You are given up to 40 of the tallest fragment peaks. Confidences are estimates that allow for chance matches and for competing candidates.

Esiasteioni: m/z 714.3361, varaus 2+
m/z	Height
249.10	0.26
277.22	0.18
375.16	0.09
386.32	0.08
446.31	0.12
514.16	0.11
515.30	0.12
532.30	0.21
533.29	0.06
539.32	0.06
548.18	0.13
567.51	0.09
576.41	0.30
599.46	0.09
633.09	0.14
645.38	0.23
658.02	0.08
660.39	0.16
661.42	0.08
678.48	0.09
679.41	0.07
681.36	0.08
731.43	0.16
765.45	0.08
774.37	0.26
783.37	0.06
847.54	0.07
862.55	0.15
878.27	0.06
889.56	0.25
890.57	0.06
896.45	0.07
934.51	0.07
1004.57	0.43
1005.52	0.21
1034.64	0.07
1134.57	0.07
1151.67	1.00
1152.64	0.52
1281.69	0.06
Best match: YLFDDEIQQEK
Match confidence: 99%
Modified residues: none | Elemental formula: C64H94N14O23 | Calculated monoisotopic mass: 1426.6616 Da | Error: -2.8 ppm | Share of listed intensity explained: 65% | Bonds covered: 8 of 10 | Protein match: Protein P102 (mhp272, Q601D0) | Order taken from the database: Q8-E10
Peak annotations:
- a(2), 249.10
- b(2), 277.22
- y(3)-H2O, 386.32
- y(4)-NH3, 515.30
- y(4), 532.30
- y(4) M+1, 533.29
- b(4), 539.32
- y(9)-H2O^2, 567.51
- y(9)^2, 576.41
- y(10)^2, 633.09
- y(5), 645.38
- b(6)-H2O, 765.45
- y(6), 774.37
- b(6), 783.37
- y(7), 889.56
- y(7) M+1, 890.57
- b(7), 896.45
- y(8), 1004.57
- y(8) M+1, 1005.52
- y(9), 1151.67
- b(10), 1281.69

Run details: Species in the dataset: Mesomycoplasma hyopneumoniae 232 and Mycoplasma feriruminatoris. Conditions of this sample: strain: 232; material: cells; medium: Hayflick medium without glucose with 0.5% sodium pyruvate; time: 48 h growth. The protein sample was treated with trypsin for digestion. Acquisition: CID on LTQ Orbitrap Velos. MS2 resolution: low (0.5 m/z tolerance).